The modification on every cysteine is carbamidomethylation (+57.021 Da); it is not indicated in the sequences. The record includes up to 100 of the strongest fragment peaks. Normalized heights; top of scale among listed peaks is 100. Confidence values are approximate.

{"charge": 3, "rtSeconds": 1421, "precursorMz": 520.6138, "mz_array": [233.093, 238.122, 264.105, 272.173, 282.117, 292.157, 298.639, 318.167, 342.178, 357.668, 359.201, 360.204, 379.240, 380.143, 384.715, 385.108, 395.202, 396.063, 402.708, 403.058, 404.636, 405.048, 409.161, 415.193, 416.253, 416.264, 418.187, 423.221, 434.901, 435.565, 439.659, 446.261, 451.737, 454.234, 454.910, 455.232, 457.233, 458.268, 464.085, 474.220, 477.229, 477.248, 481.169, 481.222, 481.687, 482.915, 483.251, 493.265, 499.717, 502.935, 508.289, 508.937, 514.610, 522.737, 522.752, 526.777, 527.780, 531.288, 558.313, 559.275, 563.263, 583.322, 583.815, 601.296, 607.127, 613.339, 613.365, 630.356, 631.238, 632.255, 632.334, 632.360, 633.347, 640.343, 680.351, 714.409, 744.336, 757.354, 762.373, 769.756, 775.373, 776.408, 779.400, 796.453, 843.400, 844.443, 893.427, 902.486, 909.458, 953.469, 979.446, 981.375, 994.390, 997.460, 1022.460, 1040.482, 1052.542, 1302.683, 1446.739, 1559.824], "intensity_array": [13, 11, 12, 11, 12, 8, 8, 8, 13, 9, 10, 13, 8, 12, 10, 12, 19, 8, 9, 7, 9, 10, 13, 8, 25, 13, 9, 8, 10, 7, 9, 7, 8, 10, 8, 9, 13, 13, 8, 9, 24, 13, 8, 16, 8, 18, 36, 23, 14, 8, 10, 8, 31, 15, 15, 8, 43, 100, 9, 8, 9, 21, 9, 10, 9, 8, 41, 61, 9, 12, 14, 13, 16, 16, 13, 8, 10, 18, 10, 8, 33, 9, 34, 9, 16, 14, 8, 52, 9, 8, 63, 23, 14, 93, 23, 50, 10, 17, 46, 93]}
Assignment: LSGHLVQ[Deamidated]GHVDGLAR
Confidence: 0.98
Theoretical neutral mass: 1558.8216 Da
Bonds covered: 10 of 14
Protein match: Riboflavin synthase (CCNA_00930, A0A0H3C6P4)
Precursor neutral mass: 1558.820 Da
Residues the ladder does not order: Q7-H9, L13-R15
Labelled peaks: 282.117 int SGH | 395.202 b4 | 416.264 y4 | 434.901 y12^3 | 457.233 b9-NH3^2 | 477.248 y9^2 | 482.915 y14^3 | 508.289 b5 | 514.610 parent-H2O^3 | 526.777 y10^2 | 531.288 y5 | 583.322 y11^2 | 601.296 b12^2 | 613.339 y6-NH3 | 630.356 y6 | 680.351 y13^2 | 776.408 b8-NH3 | 953.469 y9 | 1052.542 y10 | 1302.683 y12 | 1446.739 y14 | 1559.824 parent

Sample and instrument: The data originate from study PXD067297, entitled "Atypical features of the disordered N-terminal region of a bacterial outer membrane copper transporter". This sample is of Caulobacter vibrioides NA1000 origin. Conditions of this sample: strain: NA1000; medium: PYE. Enzyme used for proteolysis: trypsin. Measured on timsTOF Pro.